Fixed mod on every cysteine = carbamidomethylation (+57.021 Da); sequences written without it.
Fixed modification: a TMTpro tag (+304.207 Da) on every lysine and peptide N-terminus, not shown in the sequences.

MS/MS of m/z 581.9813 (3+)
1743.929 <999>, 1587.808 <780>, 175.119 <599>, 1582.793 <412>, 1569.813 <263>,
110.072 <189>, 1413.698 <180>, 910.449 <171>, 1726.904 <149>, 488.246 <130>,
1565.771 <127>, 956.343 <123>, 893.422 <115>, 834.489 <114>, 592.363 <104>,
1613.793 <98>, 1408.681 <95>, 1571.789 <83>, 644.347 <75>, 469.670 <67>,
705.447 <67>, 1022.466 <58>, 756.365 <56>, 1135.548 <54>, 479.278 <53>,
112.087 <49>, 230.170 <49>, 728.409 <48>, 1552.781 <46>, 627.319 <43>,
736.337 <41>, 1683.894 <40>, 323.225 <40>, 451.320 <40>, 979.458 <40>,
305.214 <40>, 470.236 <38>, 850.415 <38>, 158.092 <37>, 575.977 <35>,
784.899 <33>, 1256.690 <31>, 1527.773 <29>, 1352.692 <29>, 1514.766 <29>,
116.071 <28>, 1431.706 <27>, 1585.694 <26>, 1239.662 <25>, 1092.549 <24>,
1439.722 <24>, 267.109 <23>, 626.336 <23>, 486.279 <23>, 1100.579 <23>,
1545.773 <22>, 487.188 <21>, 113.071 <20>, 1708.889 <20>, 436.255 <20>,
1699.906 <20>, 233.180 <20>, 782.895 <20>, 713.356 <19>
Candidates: {"SSILEHERPTDR": "firm, 99%"}
Modifications: only the fixed ones; Mass error: -0.9 ppm; Intensity explained: 54%; Cleavages seen: 9 of 11; Protein: Sorbin and SH3 domain-containing protein 2 isoform X1 (SORBS2, A0A9F5MUI1)
Ions assigned: precursor = 1743.929, y1 = 175.119, b11 = 1569.813, Imm-H = 110.072, y7 = 910.449, y4 = 488.246, y7-NH3 = 893.422, b5 = 834.489, b3 = 592.363, y5 = 644.347, b4 = 705.447, y8-NH3 = 1022.466, y6-NH3 = 756.365, y9-NH3 = 1135.548, b2 = 479.278, Imm-R-NH3 = 112.087, b11-NH3 = 1552.781, y5-NH3 = 627.319, tag ion = 305.214, y4-H2O = 470.236, y1-NH3 = 158.092, precursor-H2O+++ = 575.977, b8 = 1256.690, y11 = 1352.692, b8-NH3 = 1239.662, y5-H2O = 626.336, b6++ = 486.279

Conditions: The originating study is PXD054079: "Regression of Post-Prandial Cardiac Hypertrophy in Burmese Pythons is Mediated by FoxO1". Sampled organism(s): Python bivittatus. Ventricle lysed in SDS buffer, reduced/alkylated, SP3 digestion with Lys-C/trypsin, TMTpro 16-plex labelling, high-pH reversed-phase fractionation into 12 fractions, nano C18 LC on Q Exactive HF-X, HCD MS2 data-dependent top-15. Recorded for this sample: material: heart ventricle tissue; mixed: pooled feeding timepoints (TMT multiplex). Proteolytic enzyme: trypsin. Source instrument: Q Exactive HF-X. The software merged each recognised isotope cluster into one peak at charge 1.